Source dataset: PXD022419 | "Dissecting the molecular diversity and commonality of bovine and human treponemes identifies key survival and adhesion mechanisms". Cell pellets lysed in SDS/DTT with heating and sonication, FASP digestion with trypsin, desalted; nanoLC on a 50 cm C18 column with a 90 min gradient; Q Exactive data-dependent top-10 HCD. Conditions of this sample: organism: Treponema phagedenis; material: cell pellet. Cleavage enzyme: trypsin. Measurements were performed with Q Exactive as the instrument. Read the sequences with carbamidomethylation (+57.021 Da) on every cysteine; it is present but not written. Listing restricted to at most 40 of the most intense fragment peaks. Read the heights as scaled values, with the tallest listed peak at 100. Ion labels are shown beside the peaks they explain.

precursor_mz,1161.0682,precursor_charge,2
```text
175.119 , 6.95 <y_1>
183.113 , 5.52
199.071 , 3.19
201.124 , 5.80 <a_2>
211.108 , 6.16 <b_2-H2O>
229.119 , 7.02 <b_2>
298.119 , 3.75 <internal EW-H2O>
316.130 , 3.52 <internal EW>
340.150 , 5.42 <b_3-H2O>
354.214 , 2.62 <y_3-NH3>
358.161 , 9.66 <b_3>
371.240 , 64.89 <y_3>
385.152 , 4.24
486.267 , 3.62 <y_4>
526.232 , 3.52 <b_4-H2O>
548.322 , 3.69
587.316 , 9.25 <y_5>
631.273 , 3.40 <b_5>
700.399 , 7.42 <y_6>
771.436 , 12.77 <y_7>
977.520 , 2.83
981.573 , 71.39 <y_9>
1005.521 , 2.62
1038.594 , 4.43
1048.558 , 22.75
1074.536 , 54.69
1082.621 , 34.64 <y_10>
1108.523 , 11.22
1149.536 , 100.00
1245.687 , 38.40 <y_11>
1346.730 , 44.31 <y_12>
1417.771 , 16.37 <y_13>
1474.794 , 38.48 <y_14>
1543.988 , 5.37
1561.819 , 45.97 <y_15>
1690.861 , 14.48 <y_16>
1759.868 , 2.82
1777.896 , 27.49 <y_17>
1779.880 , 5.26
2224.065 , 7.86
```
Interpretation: EVEWSESGATYTPIAITDPVR 99%
Mods: none
Formula: C103H157N25O36
Share of listed intensity explained: 67%
Bond coverage: 17 of 20
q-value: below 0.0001
Observed mass: 2320.122 Da
Order not fixed by the main ion series: E1-V2, P13-I14, P19-V20